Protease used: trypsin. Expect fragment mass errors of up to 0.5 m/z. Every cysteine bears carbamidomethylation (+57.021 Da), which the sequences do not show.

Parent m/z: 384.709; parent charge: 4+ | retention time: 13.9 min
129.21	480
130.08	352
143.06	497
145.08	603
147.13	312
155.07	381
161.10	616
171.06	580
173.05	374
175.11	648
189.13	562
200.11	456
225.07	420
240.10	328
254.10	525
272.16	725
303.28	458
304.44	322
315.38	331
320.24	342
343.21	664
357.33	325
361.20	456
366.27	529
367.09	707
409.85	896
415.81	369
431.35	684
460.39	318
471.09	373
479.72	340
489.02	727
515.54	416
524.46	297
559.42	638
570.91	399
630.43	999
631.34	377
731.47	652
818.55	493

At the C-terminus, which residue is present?
Lysine, written K.

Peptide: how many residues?
Length: 15 residues.

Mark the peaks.
147.13 [y1 +K]; 303.28 [y2 +R]; 431.35 [y3 +K]; 559.42 [y4 +Q]; 630.43 [y5 +A]; 731.47 [y6 +T]; 818.55 [y7 +S]; 409.85 [y7++]; 460.39 [y8++ +T]; 489.02 [y9++ +G]; 524.46 [y10++ +A]; 189.13 [b2 +TS]; 361.20 [b4 +TA]; 161.10 [a2]; 631.34 [y5 isotope]

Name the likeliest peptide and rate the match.
TSTAQAGTSTAQKRK (prob. 0.99)

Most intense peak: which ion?
What appears at m/z 630.43 is y5, namely the last 5 residues (AQKRK), charge 1+.